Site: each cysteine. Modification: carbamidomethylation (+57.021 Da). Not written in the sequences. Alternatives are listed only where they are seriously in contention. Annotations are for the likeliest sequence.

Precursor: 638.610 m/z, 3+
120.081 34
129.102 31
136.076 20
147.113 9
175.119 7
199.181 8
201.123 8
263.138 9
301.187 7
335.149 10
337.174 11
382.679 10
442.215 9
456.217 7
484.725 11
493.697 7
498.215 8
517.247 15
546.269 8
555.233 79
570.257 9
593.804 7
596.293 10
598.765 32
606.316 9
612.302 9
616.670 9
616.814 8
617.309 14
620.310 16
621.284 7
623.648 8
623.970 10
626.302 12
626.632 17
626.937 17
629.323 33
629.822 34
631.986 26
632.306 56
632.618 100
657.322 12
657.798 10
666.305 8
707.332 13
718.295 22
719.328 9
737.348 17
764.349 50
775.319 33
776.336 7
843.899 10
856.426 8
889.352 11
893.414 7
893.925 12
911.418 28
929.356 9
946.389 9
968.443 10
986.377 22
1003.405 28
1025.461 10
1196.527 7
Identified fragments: 175.119 is y1; 335.149 is y2; 498.215 is y3; 555.233 is y4; 718.295 is y5; 775.319 is y6; 889.352 is y7; 946.389 is y8; 1003.405 is y9; 707.332 is b6; 764.349 is b7; 382.679 is b7++; 911.418 is b8; 456.217 is b8++; 968.443 is b9; 484.725 is b9++; 1025.461 is b10; 570.257 is b11++; 1196.527 is b12; 598.765 is b12++; 929.356 is y8-NH3; 986.377 is y9-NH3; 493.697 is y9-NH3++; 893.414 is b8-H2O; 120.081 is imm F; 136.076 is imm Y
Likeliest peptide: RLGYGCGFGGNGYGYCR [high, 99%]
Formula: C82H116N26O24S2
Measured neutral mass: 1912.808 Da
Order not fixed by the main ion series: R1-C6

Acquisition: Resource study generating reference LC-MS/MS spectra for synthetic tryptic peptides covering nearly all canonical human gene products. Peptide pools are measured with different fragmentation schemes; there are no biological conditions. How were the ions fragmented? By HCD. Source: synthetic peptides.